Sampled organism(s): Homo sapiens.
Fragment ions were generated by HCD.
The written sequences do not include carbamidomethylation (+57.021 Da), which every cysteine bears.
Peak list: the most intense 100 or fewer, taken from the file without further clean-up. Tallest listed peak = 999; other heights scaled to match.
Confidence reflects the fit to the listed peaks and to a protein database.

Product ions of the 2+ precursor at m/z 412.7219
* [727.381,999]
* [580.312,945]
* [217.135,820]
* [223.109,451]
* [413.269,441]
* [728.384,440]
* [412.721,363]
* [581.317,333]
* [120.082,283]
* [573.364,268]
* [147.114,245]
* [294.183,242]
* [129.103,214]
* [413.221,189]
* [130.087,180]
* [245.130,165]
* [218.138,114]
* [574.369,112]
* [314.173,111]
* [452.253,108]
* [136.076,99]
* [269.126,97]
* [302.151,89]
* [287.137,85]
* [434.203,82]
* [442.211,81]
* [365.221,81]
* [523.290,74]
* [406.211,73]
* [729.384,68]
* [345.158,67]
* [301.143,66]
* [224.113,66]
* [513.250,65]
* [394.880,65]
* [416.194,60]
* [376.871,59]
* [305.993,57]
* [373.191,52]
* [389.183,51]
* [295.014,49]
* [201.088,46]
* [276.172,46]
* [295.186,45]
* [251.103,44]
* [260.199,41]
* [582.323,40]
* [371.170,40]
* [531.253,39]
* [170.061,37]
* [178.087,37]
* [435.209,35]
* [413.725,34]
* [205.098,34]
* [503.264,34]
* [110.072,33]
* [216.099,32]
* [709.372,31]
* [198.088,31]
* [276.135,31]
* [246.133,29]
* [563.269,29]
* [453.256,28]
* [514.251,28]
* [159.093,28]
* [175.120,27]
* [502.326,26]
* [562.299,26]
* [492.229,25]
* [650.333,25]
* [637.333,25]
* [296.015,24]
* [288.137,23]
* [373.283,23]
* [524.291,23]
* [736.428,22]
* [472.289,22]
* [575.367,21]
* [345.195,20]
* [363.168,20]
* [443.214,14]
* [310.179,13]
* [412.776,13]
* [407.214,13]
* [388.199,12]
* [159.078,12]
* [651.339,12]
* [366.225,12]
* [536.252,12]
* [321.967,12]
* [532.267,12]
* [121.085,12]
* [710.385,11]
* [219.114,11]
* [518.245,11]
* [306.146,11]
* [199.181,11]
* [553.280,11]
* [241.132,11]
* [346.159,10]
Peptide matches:
* PFGASAFK (prob. 0.99)
Chemical formula: C40H57N9O10; Mass error: +7.8 ppm; Protein's organism: Homo sapiens; Observed mass: 823.429 Da; Order taken from the database: none
Peak annotations:
* 120.082 = immonium F
* 121.085 = immonium F+i
* 129.103 = y1-18
* 130.087 = y1-17
* 147.114 = y1
* 159.078 = internal-AS
* 198.088 = internal-GAS-18
* 205.098 = internal-FG
* 216.099 = internal-GAS
* 217.135 = a2
* 218.138 = a2+i
* 219.114 = internal-AF
* 245.130 = b2
* 246.133 = b2+i
* 276.135 = internal-FGA
* 276.172 = y2-18
* 287.137 = internal-GASA
* 288.137 = internal-SAF-18
* 294.183 = y2
* 295.186 = y2+i
* 302.151 = b3
* 306.146 = internal-SAF
* 345.195 = a4
* 363.168 = internal-FGAS
* 365.221 = y3
* 366.225 = y3+i
* 373.191 = b4
* 412.721 = prec^2
* 413.221 = prec^2+i
* 413.725 = prec^2+2i
* 442.211 = b5-18
* 443.214 = b5-18+i
* 452.253 = y4
* 453.256 = y4+i
* 503.264 = a6
* 513.250 = b6-18
* 514.251 = b6-18+i
* 523.290 = y5
* 524.291 = y5+i
* 531.253 = b6
* 562.299 = y6-18
* 580.312 = y6
* 581.317 = y6+i
* 582.323 = y6+2i
* 709.372 = y7-18
* 727.381 = y7
* 728.384 = y7+i
* 729.384 = y7+2i